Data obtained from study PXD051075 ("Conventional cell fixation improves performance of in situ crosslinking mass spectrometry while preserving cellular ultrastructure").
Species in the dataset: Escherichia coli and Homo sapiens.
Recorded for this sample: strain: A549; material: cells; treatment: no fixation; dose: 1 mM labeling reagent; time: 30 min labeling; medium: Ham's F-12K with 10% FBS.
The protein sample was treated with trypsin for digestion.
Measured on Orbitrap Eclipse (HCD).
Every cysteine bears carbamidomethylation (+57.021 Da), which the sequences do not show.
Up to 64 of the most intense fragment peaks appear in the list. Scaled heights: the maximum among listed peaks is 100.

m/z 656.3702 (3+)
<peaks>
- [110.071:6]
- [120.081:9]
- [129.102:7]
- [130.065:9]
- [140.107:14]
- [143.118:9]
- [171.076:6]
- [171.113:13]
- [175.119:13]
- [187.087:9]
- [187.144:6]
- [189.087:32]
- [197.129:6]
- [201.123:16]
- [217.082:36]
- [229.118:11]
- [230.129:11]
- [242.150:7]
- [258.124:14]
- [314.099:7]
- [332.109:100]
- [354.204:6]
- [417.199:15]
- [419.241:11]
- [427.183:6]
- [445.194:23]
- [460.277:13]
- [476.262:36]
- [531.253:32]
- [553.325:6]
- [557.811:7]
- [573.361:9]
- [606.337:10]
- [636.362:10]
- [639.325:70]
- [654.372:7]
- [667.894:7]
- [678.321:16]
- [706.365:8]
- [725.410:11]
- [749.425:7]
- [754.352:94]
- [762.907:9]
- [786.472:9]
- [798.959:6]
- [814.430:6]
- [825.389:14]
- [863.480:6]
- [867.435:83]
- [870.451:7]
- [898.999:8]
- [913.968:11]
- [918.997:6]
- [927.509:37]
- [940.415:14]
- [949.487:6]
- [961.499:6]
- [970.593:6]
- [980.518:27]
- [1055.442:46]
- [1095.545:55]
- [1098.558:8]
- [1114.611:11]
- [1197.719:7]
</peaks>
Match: IGAEVYHNLK(+56.03)NVIK(+56.03)EK
Conf.: 0.80
Competing matches: IGAEVYHNLK(+56.03)NVIKEK(+56.03) (confidence 0.05)
These differ only in where the modification sits.
Source protein: Alpha-enolase (ENO1, P06733)
Location: 184-199
Organism: Homo sapiens
Observed mass: 1966.089 Da
Peak labels (best match): imm(H) at 110.071, y_1-H2O at 129.102, a_2 at 143.118, b_2 at 171.113, b_3 at 242.150, y_3 at 460.277, y_4 at 573.361, y_10++ at 667.894, y_11++ at 749.425, y_6 at 786.472, y_12++ at 798.959, y_13++ at 863.480, y_14++ at 898.999, y_15-NH3++ at 918.997, y_15++ at 927.509, y_7 at 970.593, y_9 at 1197.719